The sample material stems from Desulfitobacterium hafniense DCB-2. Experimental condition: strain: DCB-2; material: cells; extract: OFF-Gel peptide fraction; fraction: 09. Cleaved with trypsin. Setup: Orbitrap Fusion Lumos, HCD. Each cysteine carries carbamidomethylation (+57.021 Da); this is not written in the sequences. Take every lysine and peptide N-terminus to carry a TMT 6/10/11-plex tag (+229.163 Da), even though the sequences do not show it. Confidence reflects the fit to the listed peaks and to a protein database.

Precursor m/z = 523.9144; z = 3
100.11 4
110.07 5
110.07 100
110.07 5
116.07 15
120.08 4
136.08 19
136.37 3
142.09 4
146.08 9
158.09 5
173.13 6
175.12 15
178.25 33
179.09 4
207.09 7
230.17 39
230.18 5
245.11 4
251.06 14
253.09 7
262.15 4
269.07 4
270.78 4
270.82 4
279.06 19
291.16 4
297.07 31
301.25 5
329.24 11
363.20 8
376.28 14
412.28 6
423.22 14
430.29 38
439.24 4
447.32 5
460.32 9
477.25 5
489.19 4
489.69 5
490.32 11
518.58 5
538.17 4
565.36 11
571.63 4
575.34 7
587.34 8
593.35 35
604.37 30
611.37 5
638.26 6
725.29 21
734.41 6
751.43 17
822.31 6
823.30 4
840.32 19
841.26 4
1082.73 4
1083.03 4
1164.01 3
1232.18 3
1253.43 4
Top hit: VTYHDSCN(deam)TSR, very high, 98%
Monoisotopic mass: 1568.7092 Da
From protein: 4Fe-4S ferredoxin, iron-sulfur binding (Dhaf_0257, B8G0Q6)
Location: 399-409
Protein's organism: Desulfitobacterium hafniense
Neutral mass: 1568.721 Da
Peaks accounted for:
mz,ion
110.07,Imm-H
230.17,whole tag
430.29,b2
593.35,b3
725.29,y6
136.08,Imm-Y
840.32,y7
175.12,y1
423.22,b5^2
565.36,a3
329.24,b1
363.20,y3
575.34,b3-H2O
253.09,int. HD
822.31,y7-H2O
638.26,y5
412.28,b2-H2O
158.09,y1-NH3
301.25,a1
489.69,y8^2 13C
489.19,y8^2
262.15,y2
823.30,y7-NH3